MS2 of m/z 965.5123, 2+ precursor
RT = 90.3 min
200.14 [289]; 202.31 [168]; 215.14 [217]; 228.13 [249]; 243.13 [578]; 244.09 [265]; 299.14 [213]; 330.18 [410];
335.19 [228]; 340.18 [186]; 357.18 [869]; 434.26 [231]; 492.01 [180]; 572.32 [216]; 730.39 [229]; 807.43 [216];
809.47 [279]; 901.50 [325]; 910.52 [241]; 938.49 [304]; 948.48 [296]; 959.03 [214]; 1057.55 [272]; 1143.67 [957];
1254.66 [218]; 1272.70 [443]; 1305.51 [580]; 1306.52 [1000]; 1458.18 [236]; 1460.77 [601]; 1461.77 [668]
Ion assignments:
215.14 → a(2)
243.13 → b(2)
335.19 → y(3)
340.18 → int EPL
357.18 → b(3)
434.26 → y(4)
1143.67 → y(10)
1254.66 → b(11)
1272.70 → y(11)
1460.77 → y(13)
1461.77 → y(13) isotope
Call: LENIGMEPLEKLEVTSK - confident
Chemical formula: C84H144N20O29S; Calculated monoisotopic mass: 1929.0129 Da; Mass error: -1.5 ppm; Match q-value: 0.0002; Protein: Trafficking protein particle complex subunit 9 (TRAPPC9, Q96Q05); Location: 738-754; Protein's organism: Homo sapiens

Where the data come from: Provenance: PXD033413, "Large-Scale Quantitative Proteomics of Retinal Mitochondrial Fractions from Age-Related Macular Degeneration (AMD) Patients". Species of origin: Homo sapiens. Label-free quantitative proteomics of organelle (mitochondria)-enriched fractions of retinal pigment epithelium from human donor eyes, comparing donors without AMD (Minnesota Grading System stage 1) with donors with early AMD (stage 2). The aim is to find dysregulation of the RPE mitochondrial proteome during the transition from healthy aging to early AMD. Conditions of this sample: material: retinal pigment epithelium, organelle-enriched fraction; clinical group: early AMD (Minnesota Grading System stage 2). Digested with trypsin. Data acquired on Orbitrap Fusion Lumos.